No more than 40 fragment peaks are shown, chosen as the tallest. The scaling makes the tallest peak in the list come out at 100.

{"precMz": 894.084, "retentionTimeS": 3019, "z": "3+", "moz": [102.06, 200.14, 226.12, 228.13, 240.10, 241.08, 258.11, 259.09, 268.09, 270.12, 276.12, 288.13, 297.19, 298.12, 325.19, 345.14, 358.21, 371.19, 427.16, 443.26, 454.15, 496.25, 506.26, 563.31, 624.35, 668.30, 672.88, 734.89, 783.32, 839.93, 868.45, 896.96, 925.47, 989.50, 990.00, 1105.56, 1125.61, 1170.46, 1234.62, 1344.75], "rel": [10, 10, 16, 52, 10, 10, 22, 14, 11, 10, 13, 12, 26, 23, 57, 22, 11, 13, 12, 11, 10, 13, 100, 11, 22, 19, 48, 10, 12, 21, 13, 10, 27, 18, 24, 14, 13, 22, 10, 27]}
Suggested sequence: EWEEEGAGGGPGGPSGTPGRPGGFVGGPK (probable)
PTMs: none; Elemental formula: C116H170N34O40; Intensity explained: 29%; Backbone bonds with an ion: 7 of 28; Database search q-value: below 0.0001; Protein: Fl(2)d-associated complex component (Flacc, Q9VWN4); Position in protein: 531-559; Species: Drosophila melanogaster; Precursor neutral mass: 2679.230 Da; Residues whose order the peaks leave open: E1-E5, G6-A7, P11-T17, P18-V25, G26-K29
Explained peaks:
ion	m/z
y22^2	925.47
y24^2 isotope	990.00
b2-H2O	298.12
internal EGA	258.11
y19^2	839.93
y24^2	989.50
y12	1125.61
y20^2	868.45
a2	288.13
b3-H2O	427.16
y4	358.21
y12^2	563.31
y21^2	896.96
a1	102.06
internal EGA-H2O	240.10

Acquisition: Biological source: Drosophila melanogaster. The protease used was trypsin. Instrument and fragmentation method: Q Exactive, HCD.